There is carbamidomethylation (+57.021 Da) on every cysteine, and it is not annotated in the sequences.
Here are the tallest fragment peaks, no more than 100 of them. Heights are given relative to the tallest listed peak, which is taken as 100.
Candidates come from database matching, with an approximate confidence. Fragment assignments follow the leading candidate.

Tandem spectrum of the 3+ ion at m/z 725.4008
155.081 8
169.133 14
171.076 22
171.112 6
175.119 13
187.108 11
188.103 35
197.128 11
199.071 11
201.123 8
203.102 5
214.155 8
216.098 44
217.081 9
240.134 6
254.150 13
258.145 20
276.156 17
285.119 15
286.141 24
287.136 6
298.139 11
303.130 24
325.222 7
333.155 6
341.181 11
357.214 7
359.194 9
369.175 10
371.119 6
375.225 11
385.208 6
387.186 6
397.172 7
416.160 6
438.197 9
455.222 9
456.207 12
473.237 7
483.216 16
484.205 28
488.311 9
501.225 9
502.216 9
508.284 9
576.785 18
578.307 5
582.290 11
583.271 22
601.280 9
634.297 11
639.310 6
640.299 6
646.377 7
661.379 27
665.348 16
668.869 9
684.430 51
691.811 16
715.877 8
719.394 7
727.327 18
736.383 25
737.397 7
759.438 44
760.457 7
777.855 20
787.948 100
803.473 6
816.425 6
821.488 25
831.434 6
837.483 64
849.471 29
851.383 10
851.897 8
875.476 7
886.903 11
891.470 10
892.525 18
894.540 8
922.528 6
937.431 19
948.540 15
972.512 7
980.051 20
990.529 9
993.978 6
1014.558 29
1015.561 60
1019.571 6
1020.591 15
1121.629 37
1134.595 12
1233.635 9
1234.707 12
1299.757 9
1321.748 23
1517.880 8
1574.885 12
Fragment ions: y15²⁺ 787.948, y16²⁺ 837.483, y6 684.430, y14²⁺ 759.438, b2 216.098, y10 1121.629, a2 188.103, b5-NH3 484.205, y12²⁺ 661.379, y7 821.488, a3 303.130, internal N[Deamidated]GI 286.141, y12 1321.748, b6-NH3 583.271, y19²⁺ 980.051, y2-H2O 258.145, y8 892.525, y2 276.156, b5-H2O 483.216, y9 1020.591, internal PV-CO 169.133, internal VGP 254.150, y15 1574.885, y11 1234.707, b2-NH3 199.071, b6-H2O 582.290, internal VS 187.108, y3 375.225, internal PV 197.128, internal GPVS 341.181, b5 501.225, y4 488.311, internal TN[Deamidated] 217.081, y14 1517.880, internal SL 201.123, internal GP 155.081, a5 473.237, prec-H2O³⁺ 719.394, y3-H2O 357.214, internal N[Deamidated]GIV 385.208, y18²⁺ 922.528, internal TN[Deamidated]GI 387.186, b4-NH3 371.119, b7-H2O 639.310, b7-NH3 640.299, internal GI 171.112, y7-H2O 803.473
Peptide matches:
1) NTN[Deamidated]GIVGPVSLTQAHPVLVEK 0.98
Precursor error: +2.9 ppm | Matched intensity: 58% | Backbone bonds with an ion: 15 of 20 | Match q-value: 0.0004 | Order not shown by the fragments: N1-T2, G4-I5, P8-V9, P16-V17, E20-K21

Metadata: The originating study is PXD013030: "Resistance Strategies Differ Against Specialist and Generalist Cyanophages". Sample conditions: organism: Synechococcus; treatment: cyanophage infection. Protein digestion was performed with trypsin. The measurements used Q Exactive as the mass spectrometer and HCD for fragmentation.